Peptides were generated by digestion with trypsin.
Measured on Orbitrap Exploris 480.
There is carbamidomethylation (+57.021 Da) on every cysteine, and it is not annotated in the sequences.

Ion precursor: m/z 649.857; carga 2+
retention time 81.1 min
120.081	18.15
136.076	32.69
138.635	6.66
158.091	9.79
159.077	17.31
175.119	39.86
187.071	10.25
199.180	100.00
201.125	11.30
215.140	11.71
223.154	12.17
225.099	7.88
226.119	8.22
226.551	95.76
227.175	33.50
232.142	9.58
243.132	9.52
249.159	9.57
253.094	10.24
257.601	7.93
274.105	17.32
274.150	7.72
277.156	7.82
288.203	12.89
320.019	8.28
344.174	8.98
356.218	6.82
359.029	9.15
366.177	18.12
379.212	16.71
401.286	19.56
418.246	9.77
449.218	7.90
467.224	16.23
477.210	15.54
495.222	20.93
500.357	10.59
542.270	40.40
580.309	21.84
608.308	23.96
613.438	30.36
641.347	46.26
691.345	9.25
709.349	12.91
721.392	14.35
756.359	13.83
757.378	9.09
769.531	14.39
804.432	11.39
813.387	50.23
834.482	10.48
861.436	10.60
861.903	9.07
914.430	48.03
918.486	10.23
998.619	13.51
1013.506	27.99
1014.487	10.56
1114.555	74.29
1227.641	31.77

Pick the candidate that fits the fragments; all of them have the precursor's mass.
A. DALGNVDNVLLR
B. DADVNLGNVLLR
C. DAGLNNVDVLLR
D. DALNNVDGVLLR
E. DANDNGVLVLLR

Which one? E, DANDNGVLVLLR.

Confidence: very strong
Interpreted peaks:
- y1-NH3, 158.091
- a2, 159.077
- y1, 175.119
- b2, 187.071
- y2, 288.203
- y3, 401.286
- y4, 500.357
- y5, 613.438
- precursor-NH3^2, 641.347
- y7, 769.531
Likely also present: IIELDHLTVTGDVYFGR (3+), giving b2 227.175, y2 232.142, b3 356.218, y4 542.270, b6 721.392, y7 813.387, y9 1013.506, y10 1114.555, y11 1227.641